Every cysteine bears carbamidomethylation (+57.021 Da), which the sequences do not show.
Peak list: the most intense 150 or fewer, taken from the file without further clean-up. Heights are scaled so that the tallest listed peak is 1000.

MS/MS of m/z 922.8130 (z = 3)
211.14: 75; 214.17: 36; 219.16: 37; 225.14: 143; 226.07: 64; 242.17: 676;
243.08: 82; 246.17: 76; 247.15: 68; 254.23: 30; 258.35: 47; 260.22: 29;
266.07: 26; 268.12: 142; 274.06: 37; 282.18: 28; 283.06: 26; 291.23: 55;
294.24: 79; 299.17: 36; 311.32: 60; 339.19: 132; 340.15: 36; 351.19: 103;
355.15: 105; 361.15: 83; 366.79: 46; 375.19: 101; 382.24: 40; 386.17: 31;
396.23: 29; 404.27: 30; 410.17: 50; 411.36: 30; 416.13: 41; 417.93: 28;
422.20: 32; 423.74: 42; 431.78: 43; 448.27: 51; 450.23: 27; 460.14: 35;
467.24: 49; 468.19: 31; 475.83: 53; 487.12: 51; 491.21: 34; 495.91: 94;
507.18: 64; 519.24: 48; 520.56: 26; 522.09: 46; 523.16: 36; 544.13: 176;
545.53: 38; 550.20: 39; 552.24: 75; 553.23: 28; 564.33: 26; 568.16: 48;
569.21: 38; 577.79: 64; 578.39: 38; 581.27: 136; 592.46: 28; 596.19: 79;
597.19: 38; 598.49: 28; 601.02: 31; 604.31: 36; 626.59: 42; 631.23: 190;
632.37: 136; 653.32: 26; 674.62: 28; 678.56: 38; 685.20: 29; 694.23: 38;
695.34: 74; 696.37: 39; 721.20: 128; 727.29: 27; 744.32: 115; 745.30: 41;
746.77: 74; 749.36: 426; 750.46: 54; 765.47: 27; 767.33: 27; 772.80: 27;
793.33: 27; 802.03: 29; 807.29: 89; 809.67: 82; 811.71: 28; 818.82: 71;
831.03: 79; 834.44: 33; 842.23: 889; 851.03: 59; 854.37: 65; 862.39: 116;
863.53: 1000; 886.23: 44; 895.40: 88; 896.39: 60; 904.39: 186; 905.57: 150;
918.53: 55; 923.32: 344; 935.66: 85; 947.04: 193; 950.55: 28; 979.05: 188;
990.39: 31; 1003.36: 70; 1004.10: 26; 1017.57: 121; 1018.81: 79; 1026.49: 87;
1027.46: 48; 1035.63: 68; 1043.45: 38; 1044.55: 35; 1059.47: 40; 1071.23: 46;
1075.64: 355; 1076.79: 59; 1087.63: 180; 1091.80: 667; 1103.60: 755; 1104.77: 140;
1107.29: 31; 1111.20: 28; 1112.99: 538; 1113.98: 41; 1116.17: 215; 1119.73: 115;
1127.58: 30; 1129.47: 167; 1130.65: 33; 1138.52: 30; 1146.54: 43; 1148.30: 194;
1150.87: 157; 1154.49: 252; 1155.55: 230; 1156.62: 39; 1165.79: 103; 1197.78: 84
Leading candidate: VFVLHGNQMQPIGAAGELCISGAGLAR (0.99)
Mods: only the fixed ones | Elemental formula: C120H196N36O35S2 | Share of listed intensity explained: 16% | Bond coverage: 15 of 26 | Measured neutral mass: 2765.417 Da | Order taken from the database: V1-H5, P11-G16, G24-L25, A26-R27
Assigned peaks: 246.17 is y_2 | 416.13 is y_4 | 487.12 is y_5 | 544.13 is y_6 | 631.23 is y_7 | 744.32 is y_8 | 904.39 is y_9 | 1017.57 is y_10 | 1146.54 is y_11 | 807.29 is y_17^2+ | 596.19 is b_5 | 653.32 is b_6 | 767.33 is b_7 | 895.40 is b_8 | 1026.49 is b_9 | 1129.47 is y_11-17 | 749.36 is b_7-18 or y_16-18^2+ | 1154.49 is b_10 or y_23^2+ | 597.19 is b_5 M+1 | 745.30 is y_8 M+1 | 896.39 is b_8 M+1 | 1027.46 is b_9 M+1 | 1130.65 is y_11-17 M+1

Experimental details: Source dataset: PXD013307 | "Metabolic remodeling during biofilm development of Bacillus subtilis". The sample derives from Bacillus subtilis subsp. subtilis NCIB 3610 = ATCC 6051 = DSM 10. Cleavage enzyme: trypsin. The experiment used HCD for fragmentation. Fragment m/z values are accurate only to about 0.5.